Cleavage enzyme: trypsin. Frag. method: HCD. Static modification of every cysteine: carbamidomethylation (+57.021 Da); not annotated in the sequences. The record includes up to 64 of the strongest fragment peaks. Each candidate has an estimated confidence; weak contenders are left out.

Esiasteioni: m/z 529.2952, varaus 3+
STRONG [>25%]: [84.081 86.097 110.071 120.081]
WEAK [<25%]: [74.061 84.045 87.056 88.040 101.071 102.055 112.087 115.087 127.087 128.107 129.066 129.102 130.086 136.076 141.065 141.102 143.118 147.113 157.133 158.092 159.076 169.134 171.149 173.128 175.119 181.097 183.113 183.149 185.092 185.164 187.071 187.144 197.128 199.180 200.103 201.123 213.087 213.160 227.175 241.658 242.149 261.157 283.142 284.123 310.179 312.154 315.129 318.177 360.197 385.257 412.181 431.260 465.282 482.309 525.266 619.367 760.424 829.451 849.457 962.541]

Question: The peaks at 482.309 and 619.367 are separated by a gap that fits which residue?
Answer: The residue mass of histidine (H) is 137.059, which matches the gap of 137.058.

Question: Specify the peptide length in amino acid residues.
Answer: Peptide length = 14 residues.

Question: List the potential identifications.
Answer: VPDAQIITEHPPIR - 99%

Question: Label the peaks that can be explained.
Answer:
175.119  y1
385.257  y3
482.309  y4
241.658  y4 2+
619.367  y5
849.457  y7
962.541  y8
197.128  b2
312.154  b3
158.092  y1-NH3
465.282  y4-NH3
169.134  a2
284.123  int. PDA
315.129  int. DAQ
412.181  int. PDAQ
525.266  int. PDAQI
74.061  immonium T
84.045  immonium E-H2O
86.097  immonium L/I
88.040  immonium D
101.071  immonium Q
102.055  immonium E
110.071  immonium H
112.087  immonium R-NH3

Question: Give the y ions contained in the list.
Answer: y1, y3, y4, y5, y7 and y8.

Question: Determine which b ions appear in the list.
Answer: b2 and b3.

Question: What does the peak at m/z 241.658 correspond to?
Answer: m/z: 241.658 | Ion: y4 2+ | Description: the last 4 residues (PPIR), charge 2+